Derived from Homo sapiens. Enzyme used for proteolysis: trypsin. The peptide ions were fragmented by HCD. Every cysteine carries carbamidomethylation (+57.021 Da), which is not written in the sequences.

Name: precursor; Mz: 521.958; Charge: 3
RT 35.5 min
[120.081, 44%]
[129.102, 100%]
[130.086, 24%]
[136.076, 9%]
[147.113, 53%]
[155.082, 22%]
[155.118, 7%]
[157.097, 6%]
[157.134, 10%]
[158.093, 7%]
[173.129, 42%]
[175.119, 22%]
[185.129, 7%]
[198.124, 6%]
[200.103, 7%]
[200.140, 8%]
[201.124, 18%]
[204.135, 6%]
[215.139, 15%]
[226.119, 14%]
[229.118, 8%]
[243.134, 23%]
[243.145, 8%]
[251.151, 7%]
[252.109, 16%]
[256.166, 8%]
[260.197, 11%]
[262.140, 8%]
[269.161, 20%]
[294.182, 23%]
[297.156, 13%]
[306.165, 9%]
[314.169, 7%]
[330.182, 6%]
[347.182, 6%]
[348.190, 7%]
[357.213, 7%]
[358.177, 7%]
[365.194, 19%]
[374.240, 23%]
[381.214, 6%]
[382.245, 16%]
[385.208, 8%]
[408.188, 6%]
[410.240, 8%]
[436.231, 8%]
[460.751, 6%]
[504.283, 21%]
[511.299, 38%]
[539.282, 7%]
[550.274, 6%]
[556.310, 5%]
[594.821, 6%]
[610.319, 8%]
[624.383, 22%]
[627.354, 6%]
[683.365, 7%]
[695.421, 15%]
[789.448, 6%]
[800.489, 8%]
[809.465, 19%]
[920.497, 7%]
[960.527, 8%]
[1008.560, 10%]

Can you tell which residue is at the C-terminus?
K, lysine.

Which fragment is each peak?
147.113 [y1 +K], 260.197 [y2 +I], 374.240 [y3 +N], 511.299 [y4 +H], 624.383 [y5 +L], 695.421 [y6 +A], 809.465 [y7 +N], 1008.560 [y9 +AQ], 243.145 [b2 +[+43.0058]-KA], 556.310 [b5 +ALE], 129.102 [y1-H2O], 130.086 [y1-NH3], 357.213 [y3-NH3], 920.497 [y8-NH3], 460.751 [y8-NH3²⁺], 226.119 [b2-NH3], 297.156 [b3-NH3], 410.240 [b4-NH3], 539.282 [b5-NH3], 610.319 [b6-NH3], 256.166 [internal AAL], 314.169 [internal ALE], 365.194 [internal LHN], 385.208 [internal AALE], 436.231 [internal NALH]

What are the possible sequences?
[+43.0058]-KAALEAQNALHNIK
Assignment confidence: 99%
Not ruled out: none found

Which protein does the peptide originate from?
CUGBP Elav-like family member 2 (CELF2, O95319), residues 94 to 107.

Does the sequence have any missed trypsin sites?
The enzyme failed to cut after K1, giving a count of 1.

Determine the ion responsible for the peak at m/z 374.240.
The annotation at m/z 374.240 is y3, which stands for the last 3 residues (NIK), charge 1+.